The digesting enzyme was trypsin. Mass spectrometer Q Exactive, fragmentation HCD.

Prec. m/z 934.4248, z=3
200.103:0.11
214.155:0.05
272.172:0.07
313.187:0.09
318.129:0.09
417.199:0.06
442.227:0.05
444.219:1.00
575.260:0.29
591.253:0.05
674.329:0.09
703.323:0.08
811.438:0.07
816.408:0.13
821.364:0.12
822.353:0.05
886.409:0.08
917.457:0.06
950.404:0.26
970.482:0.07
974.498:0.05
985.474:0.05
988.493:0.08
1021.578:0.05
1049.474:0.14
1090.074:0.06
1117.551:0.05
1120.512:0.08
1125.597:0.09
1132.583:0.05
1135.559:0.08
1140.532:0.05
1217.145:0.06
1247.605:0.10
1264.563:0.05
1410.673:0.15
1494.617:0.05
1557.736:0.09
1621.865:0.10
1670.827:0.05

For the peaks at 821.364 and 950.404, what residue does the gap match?
Peak-to-peak difference 129.040; matches glutamate (E), residue mass 129.043.

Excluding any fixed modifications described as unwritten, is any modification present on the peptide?
The answer is yes: oxidation on M21.

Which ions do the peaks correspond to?
y4 (444.22) | y6 +VM (674.33) | y7 +M(ox) (821.36) | y8 +E (950.40) | y9 +V (1049.47) | y10 +A (1120.51) | y12 +GS (1264.56) | y14 +DD (1494.62) | b3 +TTD (318.13) | b4 +V (417.20) | b7 +TGQ (703.32) | b8 +I (816.41) | b9 +T (917.46) | b10 +A (988.49) | b11 +F (1135.56) | y8-CH4SO (886.41) | y9-CH4SO (985.47) | b10-H2O (970.48) | b11-H2O (1117.55)

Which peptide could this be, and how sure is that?
TTDVTGQITAFTADDGSAVEM(ox)VMPGDR
Certainty: 95%

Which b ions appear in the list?
b3, b4, b7, b8, b9, b10 and b11.

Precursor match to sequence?
The calculated value is m/z 934.4250, and the resulting error is -0.2 ppm.

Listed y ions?
y4, y6, y7, y8, y9, y10, y12 and y14.

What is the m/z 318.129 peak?
That's b3 at m/z 318.129, in other words the first 3 residues (TTD), charge 1+.